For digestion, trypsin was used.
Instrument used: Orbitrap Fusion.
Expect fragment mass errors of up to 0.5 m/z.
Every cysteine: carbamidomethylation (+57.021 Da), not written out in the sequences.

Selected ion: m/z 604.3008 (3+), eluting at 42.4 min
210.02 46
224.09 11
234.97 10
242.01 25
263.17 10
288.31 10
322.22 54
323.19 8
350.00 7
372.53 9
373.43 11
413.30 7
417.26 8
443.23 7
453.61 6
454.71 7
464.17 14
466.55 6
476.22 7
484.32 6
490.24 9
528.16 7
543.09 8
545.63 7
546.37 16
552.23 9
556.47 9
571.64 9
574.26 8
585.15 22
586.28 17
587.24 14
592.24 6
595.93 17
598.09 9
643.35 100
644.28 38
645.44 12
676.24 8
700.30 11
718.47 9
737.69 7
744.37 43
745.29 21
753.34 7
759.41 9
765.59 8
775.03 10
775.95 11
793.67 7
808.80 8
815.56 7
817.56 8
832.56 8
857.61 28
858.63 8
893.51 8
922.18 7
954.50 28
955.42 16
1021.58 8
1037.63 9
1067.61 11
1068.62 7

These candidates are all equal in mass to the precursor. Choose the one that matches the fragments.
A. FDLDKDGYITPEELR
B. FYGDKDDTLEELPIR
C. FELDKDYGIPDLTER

It's A: FDLDKDGYITPEELR.

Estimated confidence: 99%
Interpreted peaks:
263.17,b2
288.31,y2
322.22,y5(2+)
417.26,y3
546.37,y4
585.15,b10(2+)
643.35,y5
644.28,y5 13C
718.47,y12(2+)
744.37,y6
745.29,y6 13C
775.03,y13(2+)
832.56,y14(2+)
857.61,y7
858.63,y7 13C
954.50,b8
955.42,b8 13C
1067.61,b9
1068.62,b9 13C